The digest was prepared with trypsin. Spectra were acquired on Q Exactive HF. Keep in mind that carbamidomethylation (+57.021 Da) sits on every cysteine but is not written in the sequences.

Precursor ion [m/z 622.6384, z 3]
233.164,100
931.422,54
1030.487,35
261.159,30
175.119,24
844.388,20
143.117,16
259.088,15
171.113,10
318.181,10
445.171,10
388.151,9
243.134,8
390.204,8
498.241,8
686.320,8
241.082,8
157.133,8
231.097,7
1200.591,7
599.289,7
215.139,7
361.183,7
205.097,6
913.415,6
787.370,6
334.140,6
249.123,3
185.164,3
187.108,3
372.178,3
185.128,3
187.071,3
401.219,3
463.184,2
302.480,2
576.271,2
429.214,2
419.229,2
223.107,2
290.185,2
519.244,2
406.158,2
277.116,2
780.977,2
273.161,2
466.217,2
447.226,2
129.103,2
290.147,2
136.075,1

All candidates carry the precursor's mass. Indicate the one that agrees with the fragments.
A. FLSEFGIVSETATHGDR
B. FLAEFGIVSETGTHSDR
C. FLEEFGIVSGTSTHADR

Answer: C, FLEEFGIVSGTSTHADR.

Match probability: 99%
Marked peaks:
mz,ion
143.12,internal GI-CO
171.11,internal GI
175.12,y1
187.07,internal AD
187.11,internal VS
205.10,internal FG
215.14,internal LE-CO
233.16,a2
243.13,internal LE
249.12,internal EF-CO
261.16,b2
277.12,internal EF
290.15,y2
318.18,internal FGI
334.14,internal EFG
361.18,y3
372.18,internal LEE
388.15,internal EEF-H2O
390.20,b3
406.16,internal EEF
447.23,internal EFGI
463.18,internal EEFG
466.22,y9(2+)
498.24,y4
519.24,b4
599.29,y5
686.32,y6
787.37,y7
844.39,y8
913.42,y9-H2O
931.42,y9
1030.49,y10
1200.59,y12